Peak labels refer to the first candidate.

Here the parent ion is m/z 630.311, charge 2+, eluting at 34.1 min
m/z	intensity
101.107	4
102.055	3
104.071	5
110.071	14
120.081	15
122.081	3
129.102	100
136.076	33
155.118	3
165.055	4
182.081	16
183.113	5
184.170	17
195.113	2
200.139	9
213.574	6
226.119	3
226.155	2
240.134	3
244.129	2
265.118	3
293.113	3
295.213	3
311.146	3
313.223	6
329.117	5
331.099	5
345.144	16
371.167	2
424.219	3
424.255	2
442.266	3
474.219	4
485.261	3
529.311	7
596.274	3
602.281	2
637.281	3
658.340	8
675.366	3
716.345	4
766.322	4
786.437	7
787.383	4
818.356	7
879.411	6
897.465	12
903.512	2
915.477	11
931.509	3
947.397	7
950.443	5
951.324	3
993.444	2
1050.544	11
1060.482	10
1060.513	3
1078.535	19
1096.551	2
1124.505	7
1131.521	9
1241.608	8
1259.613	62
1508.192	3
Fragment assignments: y1 +Y 182.08, y2 +Y 345.14, y4 +KE 602.28, y6 +TD 818.36, y7 +E 947.40, y8 +I 1060.48, y9 +A 1131.52, b2 +KA 200.14, b3 +I 313.22, b4 +E 442.27, b6 +TD 658.34, b7 +K 786.44, b8 +E 915.48, b9 +Y 1078.54, b2-NH3 183.11, b3-H2O 295.21, b4-H2O 424.26, b8-H2O 897.47, a1 101.11, a9 1050.54, parent 1259.61, ETDK internal 474.22, E immonium 102.06, Y immonium 136.08
Top candidate: KAIETDKEYY
Confidence: 0.99
Chemical formula: C57H86N12O20 | Bond coverage: 8 of 9 | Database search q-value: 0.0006 | Protein: Tyrosine-protein kinase JAK1 (JAK1, P23458) | Protein positions: 1026-1035 | Protein's organism: Homo sapiens

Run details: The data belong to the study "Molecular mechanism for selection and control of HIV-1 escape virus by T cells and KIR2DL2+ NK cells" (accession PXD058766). Species in the dataset: Homo sapiens and Human immunodeficiency virus 1. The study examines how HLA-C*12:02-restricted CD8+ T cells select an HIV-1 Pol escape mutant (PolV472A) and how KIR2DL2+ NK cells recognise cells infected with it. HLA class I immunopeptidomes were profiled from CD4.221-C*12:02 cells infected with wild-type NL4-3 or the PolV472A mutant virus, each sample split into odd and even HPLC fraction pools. The sample: strain: CD4.221-C*12:02; material: B lymphoblastoid cells; treatment: HIV-1 NL4-3 PolV472A infection; genotype: virus Pol V472A mutant; time: 3 days post infection; extract: HLA class I peptides (W6/32 immunoprecipitation); fraction: odd fraction pool. The peptides were analyzed without enzymatic digestion. Instrument used: Q Exactive HF.